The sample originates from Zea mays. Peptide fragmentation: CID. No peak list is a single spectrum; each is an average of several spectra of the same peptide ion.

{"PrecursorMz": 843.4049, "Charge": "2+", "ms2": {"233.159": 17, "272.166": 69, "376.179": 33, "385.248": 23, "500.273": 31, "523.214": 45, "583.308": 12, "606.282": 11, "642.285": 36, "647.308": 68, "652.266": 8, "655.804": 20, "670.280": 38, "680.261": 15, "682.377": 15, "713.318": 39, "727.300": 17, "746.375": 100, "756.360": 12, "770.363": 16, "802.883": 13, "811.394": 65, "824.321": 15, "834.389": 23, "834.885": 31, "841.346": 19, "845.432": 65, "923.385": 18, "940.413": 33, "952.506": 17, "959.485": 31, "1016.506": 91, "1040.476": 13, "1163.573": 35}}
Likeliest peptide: FLDM[Oxidation]FGNVVM[Oxidation]DIPR (confidence 99%)
Modifications: oxidation on M4 and oxidation on M10
Residues the ladder does not order: F1-L2, P13-R14
Assigned peaks: 233.159 = a2, 272.166 = y2, 376.179 = b3, 385.248 = y3, 500.273 = y4, 523.214 = b4, 583.308 = y5-64, 606.282 = b5-64, 642.285 = a5, 647.308 = y5, 652.266 = b5-18, 655.804 = y11^2, 670.280 = b5, 682.377 = y6-64, 713.318 = y12^2, 727.300 = b6, 746.375 = y6, 811.394 = precursor-64^2, 824.321 = b7-17, 834.389 = precursor-18^2, 834.885 = precursor-17^2, 841.346 = b7, 845.432 = y7, 923.385 = b8-17, 940.413 = b8, 952.506 = y9-64, 959.485 = y8, 1016.506 = y9, 1163.573 = y10